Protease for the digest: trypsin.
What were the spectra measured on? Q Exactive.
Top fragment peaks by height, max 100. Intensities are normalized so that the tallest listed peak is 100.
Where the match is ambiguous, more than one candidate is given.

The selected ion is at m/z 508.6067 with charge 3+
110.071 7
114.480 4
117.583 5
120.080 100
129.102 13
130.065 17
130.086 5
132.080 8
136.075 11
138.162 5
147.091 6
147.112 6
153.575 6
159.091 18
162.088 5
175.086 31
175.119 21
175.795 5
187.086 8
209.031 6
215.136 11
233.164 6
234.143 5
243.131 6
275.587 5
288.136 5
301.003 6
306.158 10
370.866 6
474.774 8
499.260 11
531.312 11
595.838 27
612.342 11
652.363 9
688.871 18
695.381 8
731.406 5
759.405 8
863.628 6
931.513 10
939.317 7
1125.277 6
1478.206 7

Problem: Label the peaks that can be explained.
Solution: 175.12 (y1); 243.13 (y3 2+); 695.38 (y5); 474.77 (y7 2+); 531.31 (y8 2+); 595.84 (y9 2+); 688.87 (y10 2+); 931.51 (y7-NH3); 306.16 (a2); 120.08 (imm. F); 136.08 (imm. Y); 159.09 (imm. W)

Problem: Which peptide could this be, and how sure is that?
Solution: FWEIPRPLFYR (99%)